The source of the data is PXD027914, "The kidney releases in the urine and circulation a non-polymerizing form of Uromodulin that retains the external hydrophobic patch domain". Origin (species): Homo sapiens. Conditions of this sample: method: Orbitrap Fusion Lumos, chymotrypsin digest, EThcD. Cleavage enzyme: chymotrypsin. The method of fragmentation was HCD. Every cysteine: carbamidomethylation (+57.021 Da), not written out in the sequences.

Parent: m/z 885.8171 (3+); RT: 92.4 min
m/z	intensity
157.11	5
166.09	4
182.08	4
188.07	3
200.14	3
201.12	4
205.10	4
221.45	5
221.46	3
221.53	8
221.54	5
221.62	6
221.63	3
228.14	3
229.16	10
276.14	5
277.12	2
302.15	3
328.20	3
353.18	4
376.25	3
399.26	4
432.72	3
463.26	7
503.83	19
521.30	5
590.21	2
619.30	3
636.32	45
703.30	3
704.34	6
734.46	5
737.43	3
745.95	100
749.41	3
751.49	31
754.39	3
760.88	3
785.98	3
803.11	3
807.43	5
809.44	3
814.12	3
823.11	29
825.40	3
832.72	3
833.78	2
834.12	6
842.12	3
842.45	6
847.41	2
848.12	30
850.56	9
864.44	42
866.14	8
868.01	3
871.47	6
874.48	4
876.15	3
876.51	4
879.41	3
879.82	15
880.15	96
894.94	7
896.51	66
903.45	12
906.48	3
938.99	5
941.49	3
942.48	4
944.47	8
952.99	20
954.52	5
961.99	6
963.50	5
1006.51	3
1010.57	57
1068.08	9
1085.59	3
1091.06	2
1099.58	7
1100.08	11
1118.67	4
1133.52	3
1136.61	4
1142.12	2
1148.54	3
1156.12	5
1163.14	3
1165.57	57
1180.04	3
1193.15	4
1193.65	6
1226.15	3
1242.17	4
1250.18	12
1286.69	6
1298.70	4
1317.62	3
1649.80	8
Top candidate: RNLHDLDVSDNQLERVPPVIRGL
Confidence in the match: 99%
Molecular formula: C114H191N37O36 | Intensity explained: 72% | Protein: Vasorin (VASN, Q6EMK4) | Position in protein: 216-238 | Precursor neutral mass: 2654.429 Da
Interpreted peaks: y(13)(2+) = 745.95, parent-NH3(3+) = 880.15, y(16)(2+) = 896.51, y(18)(2+) = 1010.57, b(10) = 1165.57, b(5) = 636.32, b(7) = 864.44, y(7) = 751.49, b(16)(2+) = 952.99, y(9)(2+) = 503.83, parent-H2O(3+) = 879.82, b(15)(2+) = 903.45, y(22)(2+) = 1250.18, b(19)(2+) iso1 = 1100.08, y(8) = 850.56, y(19)(2+) = 1068.08, b(14) = 1649.80, b(16)-NH3(2+) = 944.47, b(15)-NH3(2+) = 894.94, b(19)(2+) = 1099.58, b(12)(2+) = 704.34, y(21)(2+) iso1 = 1193.65, y(22)(3+) iso1 = 834.12, b(8) = 963.50, b(4) = 521.30, b(20)(2+) = 1156.12, y(7)-NH3 = 734.46, y(10)-NH3 = 1118.67, y(20)(2+) = 1136.61, y(21)(2+) = 1193.15, y(3)-NH3 = 328.20, b(14)(2+) = 825.40, y(13)-NH3(2+) = 737.43, b(7)(2+) = 432.72, internal NL = 228.14, b(6) = 749.41, y(7)(2+) = 376.25, internal NL-CO = 200.14, b(10)-NH3 = 1148.54, b(13)(2+) = 760.88, b(5)-NH3 = 619.30, b(19)-NH3(2+) = 1091.06, b(7)-NH3 = 847.41, y(22)(3+) = 833.78